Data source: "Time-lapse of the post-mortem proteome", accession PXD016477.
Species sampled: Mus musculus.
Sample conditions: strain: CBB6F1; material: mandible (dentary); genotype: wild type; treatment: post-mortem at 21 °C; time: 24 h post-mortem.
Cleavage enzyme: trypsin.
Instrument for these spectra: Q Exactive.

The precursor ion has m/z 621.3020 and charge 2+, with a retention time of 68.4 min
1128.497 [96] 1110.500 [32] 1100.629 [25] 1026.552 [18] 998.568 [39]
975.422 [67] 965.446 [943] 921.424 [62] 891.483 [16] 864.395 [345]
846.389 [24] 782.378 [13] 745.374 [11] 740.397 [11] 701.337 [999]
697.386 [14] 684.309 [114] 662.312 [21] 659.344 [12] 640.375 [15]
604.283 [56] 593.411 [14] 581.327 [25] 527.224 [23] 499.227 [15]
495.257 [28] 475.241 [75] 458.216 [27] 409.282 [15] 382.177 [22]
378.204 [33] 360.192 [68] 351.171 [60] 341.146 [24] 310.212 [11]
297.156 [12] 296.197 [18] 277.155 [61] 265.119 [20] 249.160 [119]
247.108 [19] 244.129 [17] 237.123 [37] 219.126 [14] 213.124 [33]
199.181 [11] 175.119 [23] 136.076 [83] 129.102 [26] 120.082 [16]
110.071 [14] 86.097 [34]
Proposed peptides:
#1 LYTYPENWR (confidence 0.99)
Formula: C59H80N14O16
Mass error: +1.4 ppm
Share of listed intensity explained: 82%
Cleavages seen: 6 of 8
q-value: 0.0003
Protein's organism: Mus musculus
Cleavage: one end was not made by the enzyme
Peaks accounted for:
701.34	y5
965.45	y7
864.40	y6
249.16	a2
684.31	y5-NH3
136.08	Imm-Y
475.24	y3
360.19	b3-H2O
277.16	b2
351.17	y5++
604.28	y4
237.12	int YT-CO
86.10	Imm-L/I
378.20	b3
1110.50	y8-H2O
458.22	y3-NH3
341.15	int PEN
846.39	y6-H2O
527.22	int PENW
175.12	y1
265.12	int YT
247.11	int YT-H2O